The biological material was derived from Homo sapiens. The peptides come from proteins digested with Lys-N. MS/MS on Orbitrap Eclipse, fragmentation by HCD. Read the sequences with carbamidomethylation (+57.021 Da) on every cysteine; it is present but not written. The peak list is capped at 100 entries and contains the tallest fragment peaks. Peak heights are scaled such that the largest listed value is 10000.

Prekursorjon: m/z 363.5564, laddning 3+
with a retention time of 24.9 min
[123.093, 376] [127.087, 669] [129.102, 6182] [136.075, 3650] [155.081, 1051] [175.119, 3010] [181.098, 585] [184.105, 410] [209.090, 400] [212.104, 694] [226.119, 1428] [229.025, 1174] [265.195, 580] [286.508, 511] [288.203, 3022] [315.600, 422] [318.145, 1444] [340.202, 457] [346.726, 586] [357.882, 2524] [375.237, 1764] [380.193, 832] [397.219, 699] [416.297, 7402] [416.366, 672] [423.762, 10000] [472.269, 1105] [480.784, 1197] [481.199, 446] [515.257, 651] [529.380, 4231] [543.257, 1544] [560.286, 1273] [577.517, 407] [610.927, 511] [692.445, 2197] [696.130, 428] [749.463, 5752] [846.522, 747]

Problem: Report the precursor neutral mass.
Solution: Take the m/z, subtract 1.00728, multiply what remains by 3, and you get 1087.647 Da.

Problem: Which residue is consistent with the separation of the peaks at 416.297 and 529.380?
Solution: Taking the difference yields 113.083, in agreement with leucine or isoleucine (L/I), residue mass 113.084.

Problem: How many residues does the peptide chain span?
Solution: The peptide is 9 residues long.

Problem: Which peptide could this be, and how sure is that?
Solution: KNPGYIKLR (99%)

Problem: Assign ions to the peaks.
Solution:
423.762 y7++
416.297 y3
749.463 y6
529.380 y4
136.075 Imm-Y
288.203 y2
175.119 y1
357.882 precursor-NH3+++
692.445 y5
375.237 y6++
543.257 b5-NH3
318.145 internal-PGY
226.119 b2-NH3
560.286 b5
480.784 y8++
472.269 y8-NH3++
155.081 internal-PG
380.193 b4-NH3
846.522 y7
397.219 b4
212.104 internal-NP
127.087 internal-PG-CO
346.726 y5++
265.195 y4++
340.202 b3

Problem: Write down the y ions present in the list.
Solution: y1, y2, y3, y4, y5, y6, y7 and y8.

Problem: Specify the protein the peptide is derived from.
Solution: Prohibitin-2 (PHB2, Q99623), residues 244 to 252.

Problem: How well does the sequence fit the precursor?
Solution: By calculation the m/z is 363.5573, which means an error of -2.6 ppm.

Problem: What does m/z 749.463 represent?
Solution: The identity of the m/z 749.463 peak is y6: the last 6 residues (GYIKLR), charge 1+.